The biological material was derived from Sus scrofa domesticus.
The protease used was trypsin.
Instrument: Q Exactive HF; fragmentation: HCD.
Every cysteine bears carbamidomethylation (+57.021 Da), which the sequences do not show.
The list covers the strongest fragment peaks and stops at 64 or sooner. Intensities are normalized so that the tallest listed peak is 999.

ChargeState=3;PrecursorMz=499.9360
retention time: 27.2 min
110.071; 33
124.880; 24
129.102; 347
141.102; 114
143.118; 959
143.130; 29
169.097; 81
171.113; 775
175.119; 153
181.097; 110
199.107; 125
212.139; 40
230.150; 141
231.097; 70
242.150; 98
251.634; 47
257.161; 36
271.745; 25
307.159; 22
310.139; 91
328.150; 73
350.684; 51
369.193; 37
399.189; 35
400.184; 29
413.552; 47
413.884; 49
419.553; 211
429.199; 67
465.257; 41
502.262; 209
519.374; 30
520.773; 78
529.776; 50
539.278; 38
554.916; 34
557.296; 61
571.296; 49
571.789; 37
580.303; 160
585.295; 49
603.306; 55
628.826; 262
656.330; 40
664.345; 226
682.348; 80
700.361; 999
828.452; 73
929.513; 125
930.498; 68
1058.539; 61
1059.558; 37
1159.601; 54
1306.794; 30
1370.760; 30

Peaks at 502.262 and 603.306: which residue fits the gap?
For a gap of 101.044, the match is threonine (T), with residue mass 101.048.

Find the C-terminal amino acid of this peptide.
The residue is arginine (R).

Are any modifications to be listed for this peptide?
No, there is none to report.

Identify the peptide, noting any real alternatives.
AVAPTETKPTPTER
Match confidence: firm

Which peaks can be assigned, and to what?
700.361 is y6; 143.118 is a2; 171.113 is b2; 628.826 is y11++; 664.345 is y12++; 419.553 is y11+++; 502.262 is y4; 580.303 is y10++; 175.119 is y1; 230.150 is internal TK; 199.107 is internal PT; 141.102 is internal AP-CO; 181.097 is internal PT-H2O; 242.150 is b3; 310.139 is internal PTE-H2O; 169.097 is internal AP; 682.348 is y6-H2O; 520.773 is y9-H2O++; 828.452 is y7; 328.150 is internal PTE; 231.097 is internal TE; 429.199 is internal PTET; 1058.539 is y9; 557.296 is internal PTETK; 603.306 is y5; 1159.601 is y10; 350.684 is y6++; 529.776 is y9++; 571.296 is y10-H2O++; 585.295 is y5-H2O; 251.634 is y4++; 465.257 is y8++; 212.139 is internal TK-H2O; 571.789 is y10-NH3++; 399.189 is internal APTE